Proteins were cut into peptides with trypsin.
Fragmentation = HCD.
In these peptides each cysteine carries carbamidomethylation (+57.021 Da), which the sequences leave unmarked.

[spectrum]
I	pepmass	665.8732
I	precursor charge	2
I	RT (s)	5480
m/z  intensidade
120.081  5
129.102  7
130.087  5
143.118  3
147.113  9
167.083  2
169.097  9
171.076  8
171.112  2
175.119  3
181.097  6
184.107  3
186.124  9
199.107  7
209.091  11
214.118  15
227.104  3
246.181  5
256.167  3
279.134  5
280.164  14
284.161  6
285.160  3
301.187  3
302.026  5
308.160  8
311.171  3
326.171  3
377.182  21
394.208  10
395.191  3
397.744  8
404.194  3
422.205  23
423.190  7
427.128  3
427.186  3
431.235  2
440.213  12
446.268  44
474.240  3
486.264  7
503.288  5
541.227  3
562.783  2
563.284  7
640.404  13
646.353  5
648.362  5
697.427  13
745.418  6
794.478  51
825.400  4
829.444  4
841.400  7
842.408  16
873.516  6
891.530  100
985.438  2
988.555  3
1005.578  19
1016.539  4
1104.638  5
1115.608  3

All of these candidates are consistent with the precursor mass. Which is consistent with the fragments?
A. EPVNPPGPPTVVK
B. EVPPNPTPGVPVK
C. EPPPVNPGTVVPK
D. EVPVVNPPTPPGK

EPVNPPGPPTVVK, listed as A.

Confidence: high
Peak assignments:
129.102 y1-H2O
130.087 y1-NH3
147.113 y1
186.124 int(VN-CO)
199.107 a2
209.091 b2-H2O
214.118 int(VN)
227.104 b2
246.181 y2
308.160 b3-H2O
311.171 int(PVN)
326.171 b3
397.744 y8^2+
422.205 b4-H2O
423.190 b4-NH3
440.213 b4
446.268 y9^2+
503.288 y10^2+
640.404 y6
697.427 y7
794.478 y8
873.516 y9-H2O
891.530 y9
988.555 y10-NH3
1005.578 y10
1104.638 y11